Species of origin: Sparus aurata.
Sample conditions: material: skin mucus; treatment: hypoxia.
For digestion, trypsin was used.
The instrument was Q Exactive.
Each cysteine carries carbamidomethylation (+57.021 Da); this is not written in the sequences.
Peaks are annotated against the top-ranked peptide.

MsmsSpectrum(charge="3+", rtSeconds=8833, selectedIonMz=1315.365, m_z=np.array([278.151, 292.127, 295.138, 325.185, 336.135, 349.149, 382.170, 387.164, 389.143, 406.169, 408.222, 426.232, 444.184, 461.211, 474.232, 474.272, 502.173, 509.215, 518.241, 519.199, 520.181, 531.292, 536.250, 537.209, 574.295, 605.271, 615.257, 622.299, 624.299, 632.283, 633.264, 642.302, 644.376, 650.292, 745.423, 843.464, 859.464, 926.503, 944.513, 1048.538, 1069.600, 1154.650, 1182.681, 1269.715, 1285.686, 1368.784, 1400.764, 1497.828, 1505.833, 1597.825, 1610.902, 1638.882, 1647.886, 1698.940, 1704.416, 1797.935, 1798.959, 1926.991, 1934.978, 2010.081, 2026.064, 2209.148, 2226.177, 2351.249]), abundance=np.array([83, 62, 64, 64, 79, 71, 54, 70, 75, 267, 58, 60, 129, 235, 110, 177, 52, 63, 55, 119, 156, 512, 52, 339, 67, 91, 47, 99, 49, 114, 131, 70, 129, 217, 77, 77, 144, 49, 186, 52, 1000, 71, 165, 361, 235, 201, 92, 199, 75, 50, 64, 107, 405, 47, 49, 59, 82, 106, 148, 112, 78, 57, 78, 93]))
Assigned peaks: y_2 +MK (278.151), y_4 +PV (474.272), y_5 +G (531.292), y_6 +I (644.376), y_7 +T (745.423), y_8 +N (859.464), y_10 +PI (1069.600), y_11 +L (1182.681), y_12 +S (1269.715), y_13 +V (1368.784), y_14 +E (1497.828), y_15 +I (1610.902), y_19 (2010.081), y_22 +PLM (2351.249), y_31++ (1647.886), y_32++ +I (1704.416), b_3 +NSF (349.149), b_4 +G (406.169), b_5 +M (537.209), b_6 +I (650.292), b_18 (1934.978), y_31-H2O++ (1638.882), b_4-NH3 (389.143), b_5-H2O (519.199), b_5-NH3 (520.181), b_6-H2O (632.283), b_6-NH3 (633.264), a_5 (509.215), a_6 (622.299), internal-SFG (292.127), internal-PIN (325.185), internal-FGM (336.135), internal-PINT (426.232), internal-PSQSIE (642.302)
Candidate: NSFGMIPTSPLPIHTPLMPSQSIEVSLPINTIGPVMK
Confidence in the match: secure, 99%
Alternatives: n/a
Mods: none
Calculated mass: 3943.0661 Da
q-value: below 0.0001
From protein: AP complex subunit beta (AP2B1, A0A671WDN0)
Species: Sparus aurata